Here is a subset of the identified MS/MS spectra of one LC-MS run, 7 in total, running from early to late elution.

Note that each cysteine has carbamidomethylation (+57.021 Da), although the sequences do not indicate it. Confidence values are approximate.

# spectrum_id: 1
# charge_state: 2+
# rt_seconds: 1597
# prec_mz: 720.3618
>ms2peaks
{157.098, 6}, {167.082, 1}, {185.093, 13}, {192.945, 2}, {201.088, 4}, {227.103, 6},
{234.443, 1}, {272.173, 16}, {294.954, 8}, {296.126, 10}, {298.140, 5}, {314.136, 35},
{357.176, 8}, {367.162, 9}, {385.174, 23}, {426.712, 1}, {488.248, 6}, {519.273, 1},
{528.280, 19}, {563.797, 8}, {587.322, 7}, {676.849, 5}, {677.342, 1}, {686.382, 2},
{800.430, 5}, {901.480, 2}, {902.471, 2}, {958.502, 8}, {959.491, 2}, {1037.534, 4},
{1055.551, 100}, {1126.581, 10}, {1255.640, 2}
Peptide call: SPEAPGTNVVSEPR
Conf.: firm, 99%
Runners-up: nothing close
Order taken from the database: S11-E12, P13-R14
Peak annotations: 157.098 (a2), 167.082 (b2-18), 185.093 (b2), 201.088 (internal-EA), 227.103 (internal-PE), 272.173 (y2), 296.126 (b3-18), 298.140 (internal-PEA), 314.136 (b3), 357.176 (a4), 367.162 (b4-18), 385.174 (b4), 488.248 (y4), 519.273 (y10-18^2+), 528.280 (y10^2+), 563.797 (y11^2+), 587.322 (y5), 676.849 (y13^2+), 686.382 (y6), 800.430 (y7), 901.480 (y8), 958.502 (y9), 1037.534 (y10-18), 1055.551 (y10), 1126.581 (y11), 1255.640 (y12)

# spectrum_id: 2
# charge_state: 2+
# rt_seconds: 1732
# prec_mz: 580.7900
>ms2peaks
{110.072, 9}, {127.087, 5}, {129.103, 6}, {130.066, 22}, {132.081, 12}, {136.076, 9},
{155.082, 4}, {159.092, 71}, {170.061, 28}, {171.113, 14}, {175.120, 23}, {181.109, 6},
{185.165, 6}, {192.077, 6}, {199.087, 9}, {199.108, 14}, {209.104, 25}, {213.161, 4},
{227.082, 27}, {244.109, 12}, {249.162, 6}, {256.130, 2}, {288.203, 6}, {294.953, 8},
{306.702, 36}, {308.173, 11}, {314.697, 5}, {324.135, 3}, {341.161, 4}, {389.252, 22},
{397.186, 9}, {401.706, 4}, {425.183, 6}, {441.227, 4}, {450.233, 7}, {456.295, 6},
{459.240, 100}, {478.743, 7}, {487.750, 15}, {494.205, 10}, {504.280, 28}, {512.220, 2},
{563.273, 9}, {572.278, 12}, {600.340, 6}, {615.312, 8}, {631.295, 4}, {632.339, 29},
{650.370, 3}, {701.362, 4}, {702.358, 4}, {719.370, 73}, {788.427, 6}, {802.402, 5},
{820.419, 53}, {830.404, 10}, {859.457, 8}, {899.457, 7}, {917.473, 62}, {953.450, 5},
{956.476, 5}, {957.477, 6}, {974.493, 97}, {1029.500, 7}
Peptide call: WGPTSQDTIR
Conf.: firm, 99%
Runners-up: nothing close
Order taken from the database: none
Peak annotations: 127.087 (internal-GP-28), 155.082 (internal-GP), 159.092 (imm W), 171.113 (internal-PT-28), 175.120 (y1), 199.108 (internal-PT), 244.109 (b2), 256.130 (internal-GPT), 288.203 (y2), 341.161 (b3), 389.252 (y3), 401.706 (y7-18^2+), 450.233 (y8-18^2+), 459.240 (y8^2+), 478.743 (y9-18^2+), 487.750 (y9^2+), 504.280 (y4), 572.278 (precursor-17^2+), 615.312 (y5-17), 632.339 (y5), 701.362 (y6-18), 719.370 (y6), 802.402 (y7-18), 820.419 (y7), 899.457 (y8-18), 917.473 (y8), 956.476 (y9-18), 957.477 (y9-18 13C), 974.493 (y9)

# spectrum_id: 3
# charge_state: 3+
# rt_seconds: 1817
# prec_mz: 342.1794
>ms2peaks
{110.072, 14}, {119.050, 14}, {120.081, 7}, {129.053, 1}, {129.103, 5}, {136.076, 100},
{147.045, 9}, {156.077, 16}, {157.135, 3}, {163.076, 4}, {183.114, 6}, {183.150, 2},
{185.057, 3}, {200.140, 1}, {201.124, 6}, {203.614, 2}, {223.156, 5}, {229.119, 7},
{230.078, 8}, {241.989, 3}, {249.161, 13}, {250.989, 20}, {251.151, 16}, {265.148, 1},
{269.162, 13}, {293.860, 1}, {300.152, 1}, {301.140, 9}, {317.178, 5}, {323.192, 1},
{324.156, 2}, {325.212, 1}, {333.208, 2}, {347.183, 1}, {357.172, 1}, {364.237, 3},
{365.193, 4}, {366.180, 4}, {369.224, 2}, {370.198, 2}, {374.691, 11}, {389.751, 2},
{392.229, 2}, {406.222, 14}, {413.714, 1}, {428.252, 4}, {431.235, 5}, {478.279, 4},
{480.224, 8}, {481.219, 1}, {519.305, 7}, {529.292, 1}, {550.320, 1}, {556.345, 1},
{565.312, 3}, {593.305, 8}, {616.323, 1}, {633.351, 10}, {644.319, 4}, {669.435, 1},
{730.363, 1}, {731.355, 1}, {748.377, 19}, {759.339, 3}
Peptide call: YLDNIHLH
Conf.: firm, 99%
Runners-up: nothing close
Order taken from the database: none
Peak annotations: 110.072 (imm H), 136.076 (imm Y), 156.077 (y1), 201.124 (internal-LD-28), 203.614 (y3^2+), 229.119 (internal-LD), 230.078 (internal-DN), 249.161 (a2), 251.151 (y2-18), 269.162 (y2), 317.178 (y5^2+), 364.237 (internal-IHL), 365.193 (internal-NIH), 366.180 (y6-17^2+), 374.691 (y6^2+), 406.222 (y3), 431.235 (y7^2+), 478.279 (internal-NIHL), 480.224 (internal-DNIH), 519.305 (y4), 616.323 (y5-17), 633.351 (y5), 730.363 (y6-18), 731.355 (y6-17), 748.377 (y6)

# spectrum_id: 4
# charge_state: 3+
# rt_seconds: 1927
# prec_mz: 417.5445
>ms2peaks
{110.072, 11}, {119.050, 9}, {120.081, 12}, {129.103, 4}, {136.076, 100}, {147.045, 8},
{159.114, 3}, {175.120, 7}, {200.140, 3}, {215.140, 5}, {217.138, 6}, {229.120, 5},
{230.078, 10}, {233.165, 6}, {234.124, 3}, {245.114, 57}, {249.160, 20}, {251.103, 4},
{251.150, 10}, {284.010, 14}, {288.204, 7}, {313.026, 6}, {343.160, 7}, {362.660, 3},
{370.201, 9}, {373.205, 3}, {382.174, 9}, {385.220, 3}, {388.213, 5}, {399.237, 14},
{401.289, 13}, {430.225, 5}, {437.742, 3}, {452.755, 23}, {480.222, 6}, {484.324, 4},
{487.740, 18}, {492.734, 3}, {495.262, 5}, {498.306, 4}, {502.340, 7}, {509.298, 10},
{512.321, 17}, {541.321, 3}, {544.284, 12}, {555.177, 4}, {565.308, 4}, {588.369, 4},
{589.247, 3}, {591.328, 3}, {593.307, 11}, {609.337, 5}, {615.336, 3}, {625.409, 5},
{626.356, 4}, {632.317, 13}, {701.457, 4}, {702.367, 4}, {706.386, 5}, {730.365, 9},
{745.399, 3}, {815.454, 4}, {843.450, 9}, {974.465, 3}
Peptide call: YLDNIHLHPE
Conf.: firm, 99%
Runners-up: nothing close
Order taken from the database: P9-E10
Peak annotations: 110.072 (imm H), 136.076 (imm Y), 229.120 (internal-LD), 230.078 (internal-DN), 245.114 (y2), 249.160 (a2), 251.150 (internal-IH), 343.160 (internal-LDN), 373.205 (y6^2+), 382.174 (y3), 388.213 (internal-HLH), 430.225 (y7^2+), 480.222 (internal-DNIH), 487.740 (y8^2+), 495.262 (y4), 544.284 (y9^2+), 632.317 (y5), 745.399 (y6), 974.465 (y8)

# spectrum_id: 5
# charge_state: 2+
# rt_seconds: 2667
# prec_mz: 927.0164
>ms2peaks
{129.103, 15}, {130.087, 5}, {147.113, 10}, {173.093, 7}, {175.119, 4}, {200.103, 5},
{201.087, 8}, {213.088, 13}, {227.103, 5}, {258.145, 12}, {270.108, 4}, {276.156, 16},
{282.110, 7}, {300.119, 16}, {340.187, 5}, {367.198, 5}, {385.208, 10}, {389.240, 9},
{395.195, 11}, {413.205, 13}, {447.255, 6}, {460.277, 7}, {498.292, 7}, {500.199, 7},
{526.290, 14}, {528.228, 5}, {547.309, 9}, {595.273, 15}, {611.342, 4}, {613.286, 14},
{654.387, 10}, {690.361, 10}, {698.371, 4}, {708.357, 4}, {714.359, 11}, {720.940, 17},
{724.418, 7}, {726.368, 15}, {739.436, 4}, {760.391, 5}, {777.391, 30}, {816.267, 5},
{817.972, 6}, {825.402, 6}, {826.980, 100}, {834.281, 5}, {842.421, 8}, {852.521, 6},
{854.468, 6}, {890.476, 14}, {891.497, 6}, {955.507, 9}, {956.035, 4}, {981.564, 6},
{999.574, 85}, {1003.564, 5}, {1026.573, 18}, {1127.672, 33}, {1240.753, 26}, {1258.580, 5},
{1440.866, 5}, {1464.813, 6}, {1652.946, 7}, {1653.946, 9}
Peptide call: AEPDSILKPELLSAIEK
Conf.: firm, 99%
Runners-up: nothing close
Order taken from the database: P3-D4, P9-L12
Peak annotations: 129.103 (y1-18), 130.087 (y1-17), 147.113 (y1), 173.093 (a2), 201.087 (b2), 213.088 (internal-PD), 227.103 (internal-EP), 258.145 (y2-18), 276.156 (y2), 282.110 (internal-PDS-18), 300.119 (internal-PDS), 340.187 (internal-PEL), 389.240 (y3), 413.205 (internal-PDSI), 460.277 (y4), 500.199 (b5), 526.290 (internal-PDSIL), 547.309 (y5), 595.273 (b6-18), 611.342 (internal-PELLSA), 613.286 (b6), 654.387 (internal-PDSILK), 698.371 (a7), 708.357 (b7-18), 720.940 (y13^2+), 726.368 (b7), 817.972 (y15-18^2+), 826.980 (y15^2+), 854.468 (b8), 891.497 (y16^2+), 981.564 (y9-18), 999.574 (y9), 1127.672 (y10), 1240.753 (y11), 1440.866 (y13), 1652.946 (y15), 1653.946 (y15 13C)

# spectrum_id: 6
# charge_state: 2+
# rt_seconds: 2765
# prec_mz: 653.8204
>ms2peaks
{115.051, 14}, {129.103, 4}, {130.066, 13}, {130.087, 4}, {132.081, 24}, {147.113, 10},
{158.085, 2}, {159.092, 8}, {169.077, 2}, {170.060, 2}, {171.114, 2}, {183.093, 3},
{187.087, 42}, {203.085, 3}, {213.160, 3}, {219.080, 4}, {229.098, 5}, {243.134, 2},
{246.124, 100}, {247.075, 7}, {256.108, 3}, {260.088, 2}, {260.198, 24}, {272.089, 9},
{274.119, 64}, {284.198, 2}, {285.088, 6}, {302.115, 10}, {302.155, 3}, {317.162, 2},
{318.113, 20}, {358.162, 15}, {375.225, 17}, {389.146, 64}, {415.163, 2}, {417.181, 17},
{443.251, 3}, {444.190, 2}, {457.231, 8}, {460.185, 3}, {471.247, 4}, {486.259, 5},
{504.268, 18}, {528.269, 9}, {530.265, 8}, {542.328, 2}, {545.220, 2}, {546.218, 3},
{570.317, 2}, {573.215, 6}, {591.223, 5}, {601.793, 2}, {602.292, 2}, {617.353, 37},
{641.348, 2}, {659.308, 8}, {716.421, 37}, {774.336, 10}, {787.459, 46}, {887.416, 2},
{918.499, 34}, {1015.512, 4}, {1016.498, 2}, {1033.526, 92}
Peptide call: SWDMAVLEDIK
Conf.: firm, 99%
Runners-up: nothing close
Order taken from the database: S1-W2
Peak annotations: 129.103 (y1-18), 130.087 (y1-17), 147.113 (y1), 159.092 (imm W), 171.114 (internal-AV), 203.085 (internal-MA), 213.160 (internal-VL), 219.080 (internal-DM-28), 243.134 (internal-LE), 246.124 (a2), 247.075 (internal-DM), 256.108 (b2-18), 260.198 (y2), 274.119 (b2), 284.198 (internal-AVL), 302.115 (internal-WD), 302.155 (internal-MAV), 318.113 (internal-DMA), 358.162 (internal-LED), 375.225 (y3), 389.146 (b3), 417.181 (internal-DMAV), 457.231 (internal-VLED), 471.247 (internal-LEDI), 486.259 (y4-18), 504.268 (y4), 573.215 (b5-18), 591.223 (b5), 601.793 (y10-17^2+), 602.292 (y10-17^2+ 13C), 617.353 (y5), 716.421 (y6), 787.459 (y7), 918.499 (y8), 1015.512 (y9-18), 1016.498 (y9-17), 1033.526 (y9)

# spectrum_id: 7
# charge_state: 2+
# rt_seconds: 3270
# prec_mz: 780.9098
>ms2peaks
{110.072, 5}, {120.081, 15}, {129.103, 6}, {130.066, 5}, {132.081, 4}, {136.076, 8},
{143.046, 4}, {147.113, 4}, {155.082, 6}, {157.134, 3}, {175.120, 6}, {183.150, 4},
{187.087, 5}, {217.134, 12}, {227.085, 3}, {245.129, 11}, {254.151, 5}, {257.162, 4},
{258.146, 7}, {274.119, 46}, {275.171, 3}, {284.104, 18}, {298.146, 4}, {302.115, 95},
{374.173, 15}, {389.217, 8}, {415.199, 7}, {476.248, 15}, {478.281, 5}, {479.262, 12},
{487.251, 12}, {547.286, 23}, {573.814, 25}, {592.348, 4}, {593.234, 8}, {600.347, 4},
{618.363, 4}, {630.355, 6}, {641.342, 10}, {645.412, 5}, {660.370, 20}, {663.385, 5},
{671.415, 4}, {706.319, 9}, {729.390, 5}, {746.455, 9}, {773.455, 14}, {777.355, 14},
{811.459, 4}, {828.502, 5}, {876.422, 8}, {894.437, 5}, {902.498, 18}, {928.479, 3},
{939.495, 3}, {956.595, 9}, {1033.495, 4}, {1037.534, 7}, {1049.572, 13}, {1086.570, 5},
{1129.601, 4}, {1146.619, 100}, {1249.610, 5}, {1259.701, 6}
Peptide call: DWLPFELLASGGQK
Conf.: firm, 99%
Runners-up: nothing close
Order taken from the database: D1-W2
Peak annotations: 120.081 (imm F), 129.103 (y1-18), 147.113 (y1), 217.134 (internal-PF-28), 245.129 (internal-PF), 257.162 (y2-18), 258.146 (y2-17), 274.119 (a2), 275.171 (y2), 284.104 (b2-18), 302.115 (b2), 374.173 (internal-PFE), 389.217 (y4), 415.199 (b3), 476.248 (y5), 547.286 (y6), 573.814 (y11^2+), 630.355 (y12^2+), 660.370 (y7), 773.455 (y8), 902.498 (y9), 1049.572 (y10), 1129.601 (y11-17), 1146.619 (y11), 1259.701 (y12)

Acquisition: The material is from Homo sapiens. Note that fragmentation was by HCD.